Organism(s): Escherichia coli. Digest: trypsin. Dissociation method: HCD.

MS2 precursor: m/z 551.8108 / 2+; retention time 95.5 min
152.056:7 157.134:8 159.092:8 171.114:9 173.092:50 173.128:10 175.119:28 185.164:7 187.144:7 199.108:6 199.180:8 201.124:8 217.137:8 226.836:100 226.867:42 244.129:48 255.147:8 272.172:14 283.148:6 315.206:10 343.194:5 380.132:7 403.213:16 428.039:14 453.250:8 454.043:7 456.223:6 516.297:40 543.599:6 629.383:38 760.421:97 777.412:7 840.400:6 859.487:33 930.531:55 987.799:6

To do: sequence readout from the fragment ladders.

For precursor m/z 551.8108 and charge 2+: neutral mass 1101.607 Da.

y series, C-terminal residue first, counted from water plus a proton (19.018):
y1 175.119: +156.101 = R
y2 272.172: +97.053 = P
y3 403.213: +131.041 = M
y4 516.297: +113.084 = L/I
y5 629.383: +113.086 = L/I
y6 760.421: +131.038 = M
y7 859.487: +99.066 = V
y8 930.531: +71.044 = A
Delta (MH+ - last y): 172.08 = maybe A + T; order not shown

The b series is read from the N-terminus and starts from a proton (1.007):
b2 173.092: +172.085 = maybe A + T; order not shown
b3 244.129: +71.037 = A
b4 343.194: +99.065 = V

So far the sequence reads (172.085 Da)AVMLLMPR, with masses in place of the unread parts. I and L are not distinguished.

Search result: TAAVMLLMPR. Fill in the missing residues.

- TA: calculated 172.085, observed 172.085
Whole peptide: calculated 1101.604 Da, measured 1101.607.

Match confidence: 99%
Marked peaks:
171.11  internal AV
173.09  b2+
175.12  y1+
244.13  b3+
255.15  y2-NH3+
272.17  y2+
315.21  a4+
343.19  b4+
403.21  y3+
456.22  b5-H2O+
516.30  y4+
629.38  y5+
760.42  y6+
859.49  y7+
930.53  y8+